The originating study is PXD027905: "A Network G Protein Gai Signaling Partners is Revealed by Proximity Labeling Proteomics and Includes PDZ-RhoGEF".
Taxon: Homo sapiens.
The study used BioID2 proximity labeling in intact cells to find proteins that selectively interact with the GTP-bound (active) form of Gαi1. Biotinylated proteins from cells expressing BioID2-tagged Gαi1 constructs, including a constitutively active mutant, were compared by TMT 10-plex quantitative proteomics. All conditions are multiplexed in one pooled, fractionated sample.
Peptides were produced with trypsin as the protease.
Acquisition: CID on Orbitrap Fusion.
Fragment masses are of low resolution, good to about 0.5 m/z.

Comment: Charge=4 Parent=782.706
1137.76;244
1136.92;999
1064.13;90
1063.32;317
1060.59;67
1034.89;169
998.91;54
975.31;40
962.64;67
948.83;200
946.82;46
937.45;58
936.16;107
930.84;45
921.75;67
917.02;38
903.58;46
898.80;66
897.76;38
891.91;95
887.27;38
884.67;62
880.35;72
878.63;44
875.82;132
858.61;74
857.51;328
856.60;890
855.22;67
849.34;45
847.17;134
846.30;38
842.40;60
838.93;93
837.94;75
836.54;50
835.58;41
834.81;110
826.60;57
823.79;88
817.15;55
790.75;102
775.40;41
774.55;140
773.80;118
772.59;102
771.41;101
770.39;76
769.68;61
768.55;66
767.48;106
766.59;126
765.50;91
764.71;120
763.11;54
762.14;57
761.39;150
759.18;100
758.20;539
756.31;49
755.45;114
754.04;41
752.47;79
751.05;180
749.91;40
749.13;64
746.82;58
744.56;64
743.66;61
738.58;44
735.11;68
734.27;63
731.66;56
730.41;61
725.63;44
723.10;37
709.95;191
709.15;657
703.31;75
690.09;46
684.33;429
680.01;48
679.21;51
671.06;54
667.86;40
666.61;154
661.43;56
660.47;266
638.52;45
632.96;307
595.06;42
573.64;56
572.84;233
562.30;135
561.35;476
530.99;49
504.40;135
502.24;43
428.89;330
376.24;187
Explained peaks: 376.24 is y(1) +K(tmt) | 504.40 is y(2) +Q | 561.35 is y(3) +G | 660.47 is y(4) +V | 856.60 is y(6) +PV | 428.89 is y(6)(2+) | 1060.59 is y(8) +GF | 572.84 is b(6)(2+) | 891.91 is b(12)(2+) | 948.83 is b(13)(2+) +I | 1034.89 is b(15)(2+) +TA | 1063.32 is b(16)(2+) +G | 1136.92 is b(17)(2+) +F | 770.39 is b(5)-NH3 | 562.30 is y(3) isotope | 661.43 is y(4) isotope | 857.51 is y(6) isotope
Possible identities:
1. (tmt)-NESNIK(tmt)PVQTVNITAGFPVVGQK(tmt) 0.99
Formula: C132[13C]12H238N33[15N]3O40; Calculated mass: 3126.8010 Da; Share of listed intensity explained: 39%; Bond coverage: 10 of 22; From protein: Breast cancer type 1 susceptibility protein (BRCA1, P38398); Taxon: Homo sapiens; Order not fixed by the main ion series: N1-K6, P7-N12, T14-A15, P18-V19